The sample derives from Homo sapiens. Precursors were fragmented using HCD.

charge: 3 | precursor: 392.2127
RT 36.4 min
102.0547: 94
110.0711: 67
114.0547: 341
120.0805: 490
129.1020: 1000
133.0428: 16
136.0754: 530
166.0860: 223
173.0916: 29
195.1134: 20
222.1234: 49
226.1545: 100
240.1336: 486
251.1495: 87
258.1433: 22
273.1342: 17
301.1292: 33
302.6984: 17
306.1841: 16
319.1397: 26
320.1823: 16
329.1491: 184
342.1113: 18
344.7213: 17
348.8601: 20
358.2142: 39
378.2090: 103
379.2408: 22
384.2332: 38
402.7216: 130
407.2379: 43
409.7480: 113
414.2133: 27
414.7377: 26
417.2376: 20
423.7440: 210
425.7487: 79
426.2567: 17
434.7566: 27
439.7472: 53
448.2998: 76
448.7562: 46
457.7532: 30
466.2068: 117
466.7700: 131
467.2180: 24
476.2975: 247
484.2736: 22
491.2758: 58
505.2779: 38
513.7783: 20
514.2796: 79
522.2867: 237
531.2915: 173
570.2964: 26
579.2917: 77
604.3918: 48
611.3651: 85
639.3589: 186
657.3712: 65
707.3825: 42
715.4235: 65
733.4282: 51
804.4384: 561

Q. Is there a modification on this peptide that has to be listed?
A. Yes, the peptide has acetylation on the N-terminus.

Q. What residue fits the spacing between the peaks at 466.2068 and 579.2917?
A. The gap equals 113.0849 and corresponds to leucine or isoleucine (L/I), which has a residue mass of 113.0841.

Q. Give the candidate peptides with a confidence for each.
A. (+42.01)-AEKPKLHYF (99%)

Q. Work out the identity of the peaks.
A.
804.4384 → y6
136.0754 → immonium Y
120.0805 → immonium F
240.1336 → int(EK-H2O)
114.0547 → b1
476.2975 → int(PKLH)
522.2867 → y8-H2O++
166.0860 → y1
423.7440 → b7++
639.3589 → int(PKLHY)
329.1491 → y2
531.2915 → y8++
466.7700 → y7++
402.7216 → y6++
466.2068 → y3
226.1545 → int(KP)
102.0547 → immonium E
251.1495 → int(LH)
579.2917 → y4
110.0711 → immonium H
707.3825 → y5
505.2779 → b8++
301.1292 → int(HY)
414.2133 → int(LHY)
414.7377 → b7-H2O++
258.1433 → int(EK)
273.1342 → int(HY-CO)

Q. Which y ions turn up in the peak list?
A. y1, y2, y3, y4, y5, y6, y7 and y8.

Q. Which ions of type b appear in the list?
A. b1, b7 and b8.